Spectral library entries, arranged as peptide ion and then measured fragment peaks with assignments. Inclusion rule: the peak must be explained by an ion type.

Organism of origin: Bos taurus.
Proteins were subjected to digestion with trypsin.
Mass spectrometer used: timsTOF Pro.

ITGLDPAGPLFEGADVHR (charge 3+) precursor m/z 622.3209
254.15 53 b3-H2O
312.17 52 y2
411.24 101 y3
526.27 122 y4
599.30 80 y11²⁺
654.32 610 y6
674.34 78 y13-H2O²⁺
725.37 223 b8
740.85 109 y14²⁺
741.36 182 y14²⁺ iso1
765.35 43 y7-H2O
783.37 544 y7
822.43 67 b9
930.43 456 y8
935.50 158 b10
1140.57 227 y10
1197.60 127 y11
1365.68 999 y13
1650.81 175 y16
1751.85 144 y17
Probability correct: 99%

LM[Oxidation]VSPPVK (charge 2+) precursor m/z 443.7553
246.18 34 y2
261.13 114 b2
343.23 112 y3
381.21 55 internal VSPP
383.23 80 b4-CH4SO
422.27 36 y4-H2O
440.28 999 y4
447.22 111 b4
480.28 153 b5-CH4SO
509.30 72 y5-H2O
527.32 468 y5
544.28 30 b5
577.33 58 b6-CH4SO
626.39 326 y6
709.42 177 y7-CH4SO
773.42 166 y7
Probability correct: 99%